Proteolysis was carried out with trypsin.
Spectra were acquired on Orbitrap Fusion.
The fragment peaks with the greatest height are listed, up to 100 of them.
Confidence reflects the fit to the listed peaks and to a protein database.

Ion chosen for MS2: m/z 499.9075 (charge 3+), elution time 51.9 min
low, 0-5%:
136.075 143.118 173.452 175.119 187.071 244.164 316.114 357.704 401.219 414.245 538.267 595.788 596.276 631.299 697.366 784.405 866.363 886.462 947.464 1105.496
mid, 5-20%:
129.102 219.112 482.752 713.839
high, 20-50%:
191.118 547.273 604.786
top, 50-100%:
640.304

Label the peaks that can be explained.
136.075 → Y immonium
175.119 → y(1)
187.071 → internal AD
191.118 → a(2)
219.112 → b(2)
316.114 → internal ADE
357.704 → y(7)++
401.219 → y(8)++
414.245 → y(4)
482.752 → y(9)++
538.267 → y(10)-H2O++
547.273 → y(10)++
596.276 → y(11)-NH3++
604.786 → y(11)++
631.299 → y(12)-H2O++
640.304 → y(12)++
713.839 → y(13)++
784.405 → y(8)-NH3
947.464 → y(9)-NH3

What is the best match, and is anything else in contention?
AFADEYSSGRPAAR
Conf.: near certain, 99%
Other contenders: -

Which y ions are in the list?
y1, y4, y7, y8, y9, y10, y11, y12 and y13.

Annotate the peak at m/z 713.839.
You are looking at y(13)++ at m/z 713.839, which corresponds to the last 13 residues (FADEYSSGRPAAR), charge 2+.

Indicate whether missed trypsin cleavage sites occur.
Missed sites: 0.